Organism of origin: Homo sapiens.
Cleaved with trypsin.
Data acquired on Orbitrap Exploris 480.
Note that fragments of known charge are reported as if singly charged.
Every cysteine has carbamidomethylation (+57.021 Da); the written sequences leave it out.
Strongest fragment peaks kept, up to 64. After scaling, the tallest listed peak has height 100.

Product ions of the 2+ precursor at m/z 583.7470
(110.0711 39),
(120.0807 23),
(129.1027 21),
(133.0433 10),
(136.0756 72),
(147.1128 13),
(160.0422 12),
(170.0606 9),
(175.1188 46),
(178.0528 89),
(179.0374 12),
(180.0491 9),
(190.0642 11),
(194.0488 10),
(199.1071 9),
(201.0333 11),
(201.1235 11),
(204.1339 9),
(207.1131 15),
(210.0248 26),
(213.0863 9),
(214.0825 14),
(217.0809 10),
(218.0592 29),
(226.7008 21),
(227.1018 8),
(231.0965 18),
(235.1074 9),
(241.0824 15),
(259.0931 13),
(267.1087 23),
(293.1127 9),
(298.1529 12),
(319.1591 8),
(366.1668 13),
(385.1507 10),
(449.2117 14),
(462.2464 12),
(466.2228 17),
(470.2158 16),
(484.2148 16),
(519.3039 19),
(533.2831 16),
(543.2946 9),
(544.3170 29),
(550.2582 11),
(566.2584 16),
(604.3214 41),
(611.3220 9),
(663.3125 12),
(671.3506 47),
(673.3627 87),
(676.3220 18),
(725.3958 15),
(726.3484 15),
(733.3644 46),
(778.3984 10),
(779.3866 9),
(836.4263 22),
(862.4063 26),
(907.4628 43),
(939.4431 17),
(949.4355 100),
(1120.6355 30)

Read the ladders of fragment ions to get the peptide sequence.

The neutral mass calculated from the precursor m/z 583.7470 and charge 2+ is 1165.479 Da.

y ladder, read from the C-terminal end, beginning with water plus a proton (19.018):
y1 175.1188: +156.1010 = R
y3 462.2464: +287.1276 = a gap that fits M + R, or T + W (order open)
y4 533.2831: +71.0367 = A
y5 604.3214: +71.0383 = A
y6 733.3644: +129.0430 = E
y7 862.4063: +129.0419 = E
y8 949.4355: +87.0292 = S
Difference between MH+ and the last y ion: 217.05 = a gap that fits C(+57.02) + G (order open)

Result: {217.05}SEEAA{287.1276}R, incomplete where a mass is shown.

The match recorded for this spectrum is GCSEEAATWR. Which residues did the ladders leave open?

GC(cam) weighs 217.052, for the gap of 217.05.
TW weighs 287.127, for the gap of 287.1276.
Calculated mass 1165.482 Da; observed 1165.479 Da.

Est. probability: 0.99
Annotated peaks:
y1: 175.1188
y3: 462.2464
y4: 533.2831
y5: 604.3214
y6: 733.3644
y7: 862.4063
y8: 949.4355
b2: 218.0592
a2: 190.0642
immonium C(cam): 133.0433